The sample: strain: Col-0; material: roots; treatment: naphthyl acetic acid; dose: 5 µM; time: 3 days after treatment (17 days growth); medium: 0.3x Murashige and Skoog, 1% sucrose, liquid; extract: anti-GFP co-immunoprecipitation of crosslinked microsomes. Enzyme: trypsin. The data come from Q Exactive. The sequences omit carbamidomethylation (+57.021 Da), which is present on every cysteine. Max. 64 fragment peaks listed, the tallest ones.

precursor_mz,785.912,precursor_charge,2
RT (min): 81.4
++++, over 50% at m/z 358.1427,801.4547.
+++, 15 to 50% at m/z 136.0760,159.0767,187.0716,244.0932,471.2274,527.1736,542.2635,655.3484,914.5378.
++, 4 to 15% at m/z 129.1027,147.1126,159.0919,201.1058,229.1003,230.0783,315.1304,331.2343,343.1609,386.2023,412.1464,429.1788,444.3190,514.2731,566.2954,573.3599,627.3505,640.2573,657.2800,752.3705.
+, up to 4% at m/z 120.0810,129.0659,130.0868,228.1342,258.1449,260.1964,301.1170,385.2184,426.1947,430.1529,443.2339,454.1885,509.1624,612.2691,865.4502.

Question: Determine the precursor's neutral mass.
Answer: 1569.809 Da [(m/z − 1.00728) × 2].

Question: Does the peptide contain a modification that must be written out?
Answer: The answer is no.

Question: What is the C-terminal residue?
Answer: That is lysine (K).

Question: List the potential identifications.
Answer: DAGADNLIPMELALK
Posterior probability: 0.99
Also possible: none close

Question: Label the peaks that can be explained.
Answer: 147.1126 y1 | 260.1964 y2 | 331.2343 y3 | 444.3190 y4 | 573.3599 y5 | 801.4547 y7 | 914.5378 y8 | 187.0716 b2 | 244.0932 b3 | 315.1304 b4 | 430.1529 b5 | 657.2800 b7 | 129.1027 y1-H2O | 130.0868 y1-NH3 | 412.1464 b5-H2O | 527.1736 b6-NH3 | 640.2573 b7-NH3 | 159.0767 a2 | 129.0659 AG internal | 201.1058 PM-CO internal | 228.1342 NL internal | 229.1003 PM internal | 230.0783 DN internal | 301.1170 ADN internal | 343.1609 DNL internal | 358.1427 PME internal | 471.2274 IPME internal | 542.2635 PMELA internal | 655.3484 PMELAL internal

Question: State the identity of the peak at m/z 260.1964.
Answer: The peak at m/z 260.1964 belongs to y2, i.e. the last 2 residues (LK), charge 1+.

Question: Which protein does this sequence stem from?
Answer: Phospholipase D delta (PLDDELTA, Q9C5Y0), residues 602 to 616 (other genes whose proteins hold it: 1).